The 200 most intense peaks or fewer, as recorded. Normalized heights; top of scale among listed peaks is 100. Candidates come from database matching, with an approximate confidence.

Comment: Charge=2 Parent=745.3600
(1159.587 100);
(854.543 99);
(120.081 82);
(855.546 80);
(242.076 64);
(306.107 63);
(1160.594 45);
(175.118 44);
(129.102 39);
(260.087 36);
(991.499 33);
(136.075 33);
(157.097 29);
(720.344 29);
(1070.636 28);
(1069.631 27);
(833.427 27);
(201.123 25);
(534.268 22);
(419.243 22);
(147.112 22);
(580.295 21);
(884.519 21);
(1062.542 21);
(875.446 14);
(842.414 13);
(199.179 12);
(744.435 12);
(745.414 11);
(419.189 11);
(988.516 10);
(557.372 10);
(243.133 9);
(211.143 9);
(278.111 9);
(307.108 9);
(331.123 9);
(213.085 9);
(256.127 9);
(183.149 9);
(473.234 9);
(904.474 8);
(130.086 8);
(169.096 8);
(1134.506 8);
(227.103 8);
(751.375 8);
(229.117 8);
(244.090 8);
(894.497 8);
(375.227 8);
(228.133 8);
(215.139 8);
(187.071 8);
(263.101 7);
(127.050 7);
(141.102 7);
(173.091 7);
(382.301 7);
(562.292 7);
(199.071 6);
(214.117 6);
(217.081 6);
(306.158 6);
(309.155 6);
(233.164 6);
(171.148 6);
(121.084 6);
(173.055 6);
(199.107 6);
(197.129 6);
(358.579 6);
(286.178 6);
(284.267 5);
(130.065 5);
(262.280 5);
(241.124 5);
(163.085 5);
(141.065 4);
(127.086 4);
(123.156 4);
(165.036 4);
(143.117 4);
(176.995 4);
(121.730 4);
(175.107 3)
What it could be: {"[+43.0058]-TDAPASALWDIMR": 0.90}
Modified residues: carbamylation on the N-terminus
Formula: C64H100N18O21S
Calculated monoisotopic mass: 1488.7031 Da
Precursor mass error: +1.6 ppm
Intensity explained: 34%
Backbone bonds with an ion: 11 of 12
Protein match: tRNA (guanine(26)-N(2))-dimethyltransferase (TRMT1, Q9NXH9)
Location: 488-500
Organism: Homo sapiens
Observed mass: 1488.705 Da
Order taken from the database: T1-D2
Peaks accounted for: y10 = 1159.587 | b2-H2O = 242.076 | y10 isotope = 1160.594 | y1 = 175.118 | b2 = 260.087 | y8 = 991.499 | y5 = 720.344 | y6 = 833.427 | y4 = 534.268 | y3 = 419.243 | y10++ = 580.295 | y9 = 1062.542 | b3 = 331.123 | internal PAS = 256.127 | y7 = 904.474 | y2 = 306.158

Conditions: Sample from Homo sapiens. Sample conditions: run type: fraction series; strain: HEK293; material: cells; dose: 1 mg peptide; fraction: 01. Enzymatic digestion was performed using trypsin. The technique used to fragment the peptides was HCD.